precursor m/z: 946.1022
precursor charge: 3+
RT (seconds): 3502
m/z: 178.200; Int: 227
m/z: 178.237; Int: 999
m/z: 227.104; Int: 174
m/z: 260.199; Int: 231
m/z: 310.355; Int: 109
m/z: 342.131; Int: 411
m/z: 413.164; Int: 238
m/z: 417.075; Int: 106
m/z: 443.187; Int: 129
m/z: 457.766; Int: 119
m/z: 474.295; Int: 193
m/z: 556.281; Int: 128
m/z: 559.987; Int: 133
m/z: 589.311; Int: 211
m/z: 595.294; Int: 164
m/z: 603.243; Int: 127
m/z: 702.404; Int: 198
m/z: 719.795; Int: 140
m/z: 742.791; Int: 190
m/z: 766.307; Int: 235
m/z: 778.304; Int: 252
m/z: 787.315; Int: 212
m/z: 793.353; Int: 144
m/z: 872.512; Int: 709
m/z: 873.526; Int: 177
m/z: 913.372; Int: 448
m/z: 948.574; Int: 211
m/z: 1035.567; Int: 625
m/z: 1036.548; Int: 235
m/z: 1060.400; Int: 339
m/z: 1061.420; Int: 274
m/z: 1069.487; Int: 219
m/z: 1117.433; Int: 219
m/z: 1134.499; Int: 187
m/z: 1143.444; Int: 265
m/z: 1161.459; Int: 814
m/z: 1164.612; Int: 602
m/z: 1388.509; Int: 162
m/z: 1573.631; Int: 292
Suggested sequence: DTDRDYFM[Oxidation]TPEDAVEYGLIDDVIK [almost certain]
PTMs: oxidation on M8 | Formula: C124H186N28O46S | Theoretical neutral mass: 2835.2797 Da | Share of listed intensity explained: 60% | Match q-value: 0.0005 | From protein: Uncharacterized protein (I4F81_006046, A0ACC3BZM7) | Position in protein: 159-182 | Precursor neutral mass: 2835.285 Da
Fragment matches:
m/z 227.104: PE internal
m/z 260.199: y2
m/z 342.131: PED internal
m/z 474.295: y4
m/z 589.311: y5
m/z 603.243: b5
m/z 702.404: y6
m/z 742.791: b12-H2O^2
m/z 766.307: b6
m/z 778.304: b13-H2O^2
m/z 787.315: b13^2
m/z 872.512: y8
m/z 913.372: b7
m/z 1035.567: y9
m/z 1060.400: b8
m/z 1143.444: b9-H2O
m/z 1161.459: b9
m/z 1164.612: y10
m/z 1573.631: b13

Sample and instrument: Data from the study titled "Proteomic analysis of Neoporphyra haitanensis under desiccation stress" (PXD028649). Organism of origin: Pyropia haitanensis. Sample details: material: thalli; treatment: desiccation to 5% relative water content. The proteins had been digested by trypsin. Acquisition details: instrument Orbitrap Fusion Lumos, fragmentation HCD.